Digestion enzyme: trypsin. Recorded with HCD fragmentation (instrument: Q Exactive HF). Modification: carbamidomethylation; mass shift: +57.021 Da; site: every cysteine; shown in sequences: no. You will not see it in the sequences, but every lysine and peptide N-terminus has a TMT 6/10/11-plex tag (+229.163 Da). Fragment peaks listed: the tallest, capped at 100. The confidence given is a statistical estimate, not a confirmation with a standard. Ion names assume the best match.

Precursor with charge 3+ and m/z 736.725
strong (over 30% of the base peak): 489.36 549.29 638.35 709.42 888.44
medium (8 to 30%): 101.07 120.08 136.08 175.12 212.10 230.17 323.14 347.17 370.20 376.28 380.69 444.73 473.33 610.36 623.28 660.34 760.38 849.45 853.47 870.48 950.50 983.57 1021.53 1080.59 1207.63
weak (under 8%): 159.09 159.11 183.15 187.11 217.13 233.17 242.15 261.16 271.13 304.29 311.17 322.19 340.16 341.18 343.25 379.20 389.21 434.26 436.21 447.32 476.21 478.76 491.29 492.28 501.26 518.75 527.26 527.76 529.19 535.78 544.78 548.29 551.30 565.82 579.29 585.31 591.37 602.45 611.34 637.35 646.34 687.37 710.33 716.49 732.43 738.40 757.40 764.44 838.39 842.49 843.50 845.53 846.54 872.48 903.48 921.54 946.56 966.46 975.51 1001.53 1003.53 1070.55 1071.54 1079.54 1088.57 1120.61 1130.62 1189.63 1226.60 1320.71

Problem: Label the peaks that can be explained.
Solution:
* 101.07 = imm. Q
* 120.08 = imm. F
* 175.12 = y1
* 230.17 = intact tag
* 340.16 = int. PNQ
* 347.17 = y3
* 434.26 = b2
* 476.21 = y4
* 549.29 = b3
* 623.28 = y5
* 646.34 = b4
* 760.38 = b5
* 849.45 = y7
* 888.44 = b6
* 950.50 = y8
* 1001.53 = b7
* 1003.53 = y9-H2O
* 1021.53 = y9
* 1070.55 = b8-H2O
* 1071.54 = b8-NH3
* 1088.57 = b8
* 1120.61 = y10
* 1189.63 = y11-H2O
* 1207.63 = y11
* 1320.71 = y12

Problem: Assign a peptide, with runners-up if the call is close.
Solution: GFDPNQISVATLLFEGDR, probability 99%

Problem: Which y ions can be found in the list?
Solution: y1, y3, y4, y5, y7, y8, y9, y10, y11 and y12.

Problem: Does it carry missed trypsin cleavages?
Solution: No, none.

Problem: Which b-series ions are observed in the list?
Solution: b2, b3, b4, b5, b6, b7 and b8.

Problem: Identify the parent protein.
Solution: Alkyldihydroxyacetonephosphate synthase, peroxisomal (Agps, Q9EQR2), residues 443 to 460.